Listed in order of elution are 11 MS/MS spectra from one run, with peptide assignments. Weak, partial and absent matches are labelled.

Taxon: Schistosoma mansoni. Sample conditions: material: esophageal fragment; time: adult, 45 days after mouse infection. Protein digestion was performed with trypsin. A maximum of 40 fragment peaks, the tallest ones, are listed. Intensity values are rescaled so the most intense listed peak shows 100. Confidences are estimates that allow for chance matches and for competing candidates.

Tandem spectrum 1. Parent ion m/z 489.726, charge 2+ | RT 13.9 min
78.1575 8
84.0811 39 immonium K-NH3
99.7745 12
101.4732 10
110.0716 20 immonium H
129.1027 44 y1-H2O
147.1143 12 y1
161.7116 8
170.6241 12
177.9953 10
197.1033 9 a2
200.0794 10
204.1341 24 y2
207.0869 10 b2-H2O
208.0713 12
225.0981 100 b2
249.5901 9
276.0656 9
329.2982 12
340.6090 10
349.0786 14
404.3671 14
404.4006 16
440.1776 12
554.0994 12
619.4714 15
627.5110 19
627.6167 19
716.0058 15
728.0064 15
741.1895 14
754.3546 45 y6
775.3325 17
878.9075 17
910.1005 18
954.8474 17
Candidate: SHC(cam)DKFGK [90%]

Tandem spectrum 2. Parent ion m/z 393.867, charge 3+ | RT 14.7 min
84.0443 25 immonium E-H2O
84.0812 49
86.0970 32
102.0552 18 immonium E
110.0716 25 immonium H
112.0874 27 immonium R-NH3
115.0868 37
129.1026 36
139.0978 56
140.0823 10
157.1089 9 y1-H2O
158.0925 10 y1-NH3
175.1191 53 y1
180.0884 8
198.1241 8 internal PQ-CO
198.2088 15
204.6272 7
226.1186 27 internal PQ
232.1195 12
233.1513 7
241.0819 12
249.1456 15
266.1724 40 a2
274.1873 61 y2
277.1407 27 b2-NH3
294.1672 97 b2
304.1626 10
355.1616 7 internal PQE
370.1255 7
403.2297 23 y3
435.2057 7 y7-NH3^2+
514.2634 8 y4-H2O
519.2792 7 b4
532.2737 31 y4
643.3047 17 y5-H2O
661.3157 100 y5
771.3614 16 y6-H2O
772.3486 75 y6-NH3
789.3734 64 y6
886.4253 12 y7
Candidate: RHPQEEEVR [99%]
From protein: Spectrin beta chain (A0A3Q0KNV9)

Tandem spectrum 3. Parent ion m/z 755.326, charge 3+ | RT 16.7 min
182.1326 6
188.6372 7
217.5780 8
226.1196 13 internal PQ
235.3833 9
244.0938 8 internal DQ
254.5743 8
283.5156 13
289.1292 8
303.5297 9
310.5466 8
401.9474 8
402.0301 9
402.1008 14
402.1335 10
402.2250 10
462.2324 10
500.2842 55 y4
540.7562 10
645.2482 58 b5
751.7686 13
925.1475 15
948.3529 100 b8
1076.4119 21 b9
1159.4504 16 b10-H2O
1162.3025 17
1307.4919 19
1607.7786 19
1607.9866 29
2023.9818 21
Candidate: REDEDTSDQTETDQNPQQK [60%]

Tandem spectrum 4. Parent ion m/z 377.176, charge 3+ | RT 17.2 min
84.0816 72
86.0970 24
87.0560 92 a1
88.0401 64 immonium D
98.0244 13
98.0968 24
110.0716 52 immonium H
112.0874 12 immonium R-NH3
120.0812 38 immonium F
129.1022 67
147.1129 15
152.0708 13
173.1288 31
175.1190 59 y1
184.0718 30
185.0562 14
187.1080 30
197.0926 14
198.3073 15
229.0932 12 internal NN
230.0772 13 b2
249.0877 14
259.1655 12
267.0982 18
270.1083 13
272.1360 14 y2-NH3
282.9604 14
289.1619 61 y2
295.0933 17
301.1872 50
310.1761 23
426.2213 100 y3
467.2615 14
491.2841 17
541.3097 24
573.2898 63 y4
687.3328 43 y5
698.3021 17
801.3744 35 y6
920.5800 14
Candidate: NDVNNFHNR [99%]

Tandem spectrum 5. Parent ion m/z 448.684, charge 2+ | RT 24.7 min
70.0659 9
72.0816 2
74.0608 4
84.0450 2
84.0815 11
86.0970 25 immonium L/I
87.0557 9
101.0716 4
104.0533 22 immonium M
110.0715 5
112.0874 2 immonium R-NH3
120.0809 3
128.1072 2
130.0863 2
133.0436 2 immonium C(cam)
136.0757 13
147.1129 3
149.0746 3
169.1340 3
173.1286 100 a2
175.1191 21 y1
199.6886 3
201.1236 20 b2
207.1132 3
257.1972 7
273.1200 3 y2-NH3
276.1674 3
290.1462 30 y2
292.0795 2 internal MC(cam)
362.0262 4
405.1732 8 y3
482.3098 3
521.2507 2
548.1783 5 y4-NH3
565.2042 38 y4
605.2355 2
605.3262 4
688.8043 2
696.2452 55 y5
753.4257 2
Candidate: SLMC(cam)DDR [99%]
From protein: Venom protein (G4VTQ2)

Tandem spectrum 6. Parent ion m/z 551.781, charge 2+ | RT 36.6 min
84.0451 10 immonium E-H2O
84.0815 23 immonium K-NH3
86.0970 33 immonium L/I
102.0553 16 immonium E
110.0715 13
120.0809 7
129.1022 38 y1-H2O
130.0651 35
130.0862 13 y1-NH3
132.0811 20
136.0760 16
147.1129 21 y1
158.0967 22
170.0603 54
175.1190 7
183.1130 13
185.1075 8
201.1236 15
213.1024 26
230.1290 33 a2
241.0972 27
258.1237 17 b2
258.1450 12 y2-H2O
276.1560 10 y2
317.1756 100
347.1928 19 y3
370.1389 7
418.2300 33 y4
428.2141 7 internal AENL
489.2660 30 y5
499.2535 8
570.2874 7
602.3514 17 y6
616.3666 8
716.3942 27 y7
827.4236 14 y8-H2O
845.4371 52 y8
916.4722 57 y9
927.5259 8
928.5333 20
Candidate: WAENLAAAEK [99%]

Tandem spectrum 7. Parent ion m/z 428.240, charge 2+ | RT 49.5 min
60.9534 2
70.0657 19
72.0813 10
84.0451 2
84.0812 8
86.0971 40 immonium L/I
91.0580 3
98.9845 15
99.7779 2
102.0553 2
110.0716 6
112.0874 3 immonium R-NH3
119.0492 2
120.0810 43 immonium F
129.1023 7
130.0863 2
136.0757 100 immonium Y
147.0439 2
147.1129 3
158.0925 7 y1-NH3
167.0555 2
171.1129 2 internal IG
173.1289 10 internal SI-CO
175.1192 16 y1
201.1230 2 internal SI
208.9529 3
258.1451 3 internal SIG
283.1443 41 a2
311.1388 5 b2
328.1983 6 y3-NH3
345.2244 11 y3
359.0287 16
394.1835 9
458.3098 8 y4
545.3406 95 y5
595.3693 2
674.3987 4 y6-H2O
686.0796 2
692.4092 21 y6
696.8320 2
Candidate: YFSIGLR [99%]
From protein: UDP-N-acetylglucosamine diphosphorylase (A0A3Q0KF45)

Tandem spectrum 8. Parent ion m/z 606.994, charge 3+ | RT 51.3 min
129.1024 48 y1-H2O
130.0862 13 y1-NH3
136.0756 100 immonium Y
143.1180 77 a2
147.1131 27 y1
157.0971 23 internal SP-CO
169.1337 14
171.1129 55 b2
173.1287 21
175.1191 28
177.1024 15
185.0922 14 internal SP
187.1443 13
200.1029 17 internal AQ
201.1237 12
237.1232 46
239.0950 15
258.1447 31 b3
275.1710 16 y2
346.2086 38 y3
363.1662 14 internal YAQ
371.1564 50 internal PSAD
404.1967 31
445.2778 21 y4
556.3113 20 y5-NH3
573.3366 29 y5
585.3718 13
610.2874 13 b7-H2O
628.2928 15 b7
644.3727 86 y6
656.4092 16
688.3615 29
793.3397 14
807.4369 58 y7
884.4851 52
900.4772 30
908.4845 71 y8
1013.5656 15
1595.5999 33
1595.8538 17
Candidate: AVSPSADLGITYAQVAQK [99%]
From protein: LsmAD domain-containing protein (A0A5K4F317)
Probably mixed in: VTLDEALISPR [z=2] - 175.1191 (y1) | 201.1237 (b2) | 585.3718 (y5) | 656.4092 (y6) | 900.4772 (y8) | 1013.5656 (y9)

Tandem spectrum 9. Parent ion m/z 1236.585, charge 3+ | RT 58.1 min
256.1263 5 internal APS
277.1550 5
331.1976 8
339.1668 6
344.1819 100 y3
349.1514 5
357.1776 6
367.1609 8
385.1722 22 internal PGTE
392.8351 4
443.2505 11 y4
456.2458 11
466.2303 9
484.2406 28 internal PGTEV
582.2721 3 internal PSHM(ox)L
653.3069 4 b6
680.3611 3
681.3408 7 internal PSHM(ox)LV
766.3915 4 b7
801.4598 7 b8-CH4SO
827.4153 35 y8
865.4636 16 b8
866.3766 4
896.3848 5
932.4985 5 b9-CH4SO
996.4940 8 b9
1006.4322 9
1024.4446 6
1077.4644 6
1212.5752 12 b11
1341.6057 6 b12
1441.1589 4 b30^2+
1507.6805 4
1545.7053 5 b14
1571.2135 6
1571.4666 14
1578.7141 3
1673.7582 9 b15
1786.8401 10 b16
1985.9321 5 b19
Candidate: IAPSHM(ox)LVMTDEGFQIAGAAEGGGHSAASAPGTEVPVE [90%]

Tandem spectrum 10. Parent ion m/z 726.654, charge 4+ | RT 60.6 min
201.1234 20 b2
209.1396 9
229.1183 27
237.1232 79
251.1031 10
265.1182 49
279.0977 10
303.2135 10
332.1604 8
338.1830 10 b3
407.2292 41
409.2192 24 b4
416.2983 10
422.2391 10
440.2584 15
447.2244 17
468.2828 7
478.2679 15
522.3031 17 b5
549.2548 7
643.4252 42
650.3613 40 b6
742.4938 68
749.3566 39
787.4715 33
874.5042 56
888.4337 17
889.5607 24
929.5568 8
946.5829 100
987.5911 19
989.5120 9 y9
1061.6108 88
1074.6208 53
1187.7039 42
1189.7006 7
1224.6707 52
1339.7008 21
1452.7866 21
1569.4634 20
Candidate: SIHAIQPPLNAQYVLIRPSSISELEK [60%]

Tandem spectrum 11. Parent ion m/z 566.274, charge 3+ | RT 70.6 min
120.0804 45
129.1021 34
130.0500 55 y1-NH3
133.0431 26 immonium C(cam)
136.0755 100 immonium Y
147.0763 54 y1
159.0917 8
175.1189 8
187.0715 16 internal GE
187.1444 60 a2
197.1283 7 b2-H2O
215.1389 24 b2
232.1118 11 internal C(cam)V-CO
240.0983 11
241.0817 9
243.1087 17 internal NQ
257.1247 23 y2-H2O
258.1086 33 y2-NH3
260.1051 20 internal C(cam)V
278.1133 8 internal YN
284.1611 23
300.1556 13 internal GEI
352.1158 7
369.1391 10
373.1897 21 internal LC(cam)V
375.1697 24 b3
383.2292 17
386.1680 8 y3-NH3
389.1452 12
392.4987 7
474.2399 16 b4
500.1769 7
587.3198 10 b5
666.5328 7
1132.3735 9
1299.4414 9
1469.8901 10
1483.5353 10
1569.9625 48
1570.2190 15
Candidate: TLC(cam)VLMGEIYNQQQ [90%]